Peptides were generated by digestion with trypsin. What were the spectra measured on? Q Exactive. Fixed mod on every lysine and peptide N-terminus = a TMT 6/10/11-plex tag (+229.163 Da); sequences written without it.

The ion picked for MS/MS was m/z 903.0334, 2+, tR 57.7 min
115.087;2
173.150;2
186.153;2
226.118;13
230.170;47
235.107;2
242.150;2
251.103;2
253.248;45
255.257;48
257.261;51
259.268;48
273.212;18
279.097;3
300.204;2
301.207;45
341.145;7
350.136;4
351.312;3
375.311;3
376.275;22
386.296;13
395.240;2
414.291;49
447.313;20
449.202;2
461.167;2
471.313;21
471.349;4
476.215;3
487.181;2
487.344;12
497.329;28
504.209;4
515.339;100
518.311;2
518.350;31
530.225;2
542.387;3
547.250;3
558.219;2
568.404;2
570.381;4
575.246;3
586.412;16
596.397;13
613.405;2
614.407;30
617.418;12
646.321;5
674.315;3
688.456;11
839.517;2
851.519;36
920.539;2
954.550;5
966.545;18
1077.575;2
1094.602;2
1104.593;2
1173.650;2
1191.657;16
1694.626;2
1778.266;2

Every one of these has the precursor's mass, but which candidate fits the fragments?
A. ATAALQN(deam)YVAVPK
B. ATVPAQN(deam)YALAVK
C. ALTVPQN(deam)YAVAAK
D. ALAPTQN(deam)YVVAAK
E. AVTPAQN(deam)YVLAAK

Candidate C, ALTVPQN(deam)YAVAAK.

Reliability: 99%
What each peak is:
mz,ion
226.118,int. PQ
230.170,cleaved tag
235.107,int. YA
242.150,int. AVA
251.103,int. N(deam)Y-CO
273.212,a(1)
279.097,int. N(deam)Y
301.207,b(1)
341.145,int. PQN(deam)
350.136,int. N(deam)YA
376.275,y(1)
386.296,a(2)
414.291,b(2)
447.313,y(2)
449.202,int. N(deam)YAV
487.344,a(3)
497.329,b(3)-H2O
504.209,int. PQN(deam)Y
515.339,b(3)
518.350,y(3)
575.246,int. PQN(deam)YA
586.412,a(4)
596.397,b(4)-H2O
614.407,b(4)
617.418,y(4)
674.315,int. PQN(deam)YAV
688.456,y(5)
839.517,b(6)
851.519,y(6)
954.550,b(7)
966.545,y(7)
1077.575,y(8)-NH3
1094.602,y(8)
1191.657,y(9)